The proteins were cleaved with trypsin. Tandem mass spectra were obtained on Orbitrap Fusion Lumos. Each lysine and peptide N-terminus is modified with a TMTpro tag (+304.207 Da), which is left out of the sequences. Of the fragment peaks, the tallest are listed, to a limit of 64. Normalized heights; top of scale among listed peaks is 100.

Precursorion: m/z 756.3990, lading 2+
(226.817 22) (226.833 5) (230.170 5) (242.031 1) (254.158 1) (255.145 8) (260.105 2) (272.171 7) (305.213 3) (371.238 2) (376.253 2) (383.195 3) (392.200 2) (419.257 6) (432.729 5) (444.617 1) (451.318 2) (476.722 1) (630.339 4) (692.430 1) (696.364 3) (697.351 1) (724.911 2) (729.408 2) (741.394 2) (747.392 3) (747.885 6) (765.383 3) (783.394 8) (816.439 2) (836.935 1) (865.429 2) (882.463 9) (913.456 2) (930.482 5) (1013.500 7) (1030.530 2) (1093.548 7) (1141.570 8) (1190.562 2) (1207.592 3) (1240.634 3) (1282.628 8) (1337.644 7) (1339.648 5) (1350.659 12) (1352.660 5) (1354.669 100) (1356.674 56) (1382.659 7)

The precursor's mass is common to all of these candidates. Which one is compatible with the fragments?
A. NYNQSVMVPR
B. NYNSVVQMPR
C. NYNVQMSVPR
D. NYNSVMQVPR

D, which is NYNSVMQVPR. Looking at matched b and y ions, we get 9 for A, 11 for B, 9 for C and 14 for D.

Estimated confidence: almost certain
Identified fragments:
255.145: y2-NH3
272.171: y2
305.213: tag ion
371.238: y3
419.257: b1
630.339: y5
696.364: b3
729.408: y6
747.392: prec-H2O++
747.885: prec-NH3++
765.383: b4-H2O
783.394: b4
816.439: y7
865.429: b5-NH3
882.463: b5
913.456: y8-NH3
930.482: y8
1013.500: b6
1093.548: y9
1141.570: b7
1240.634: b8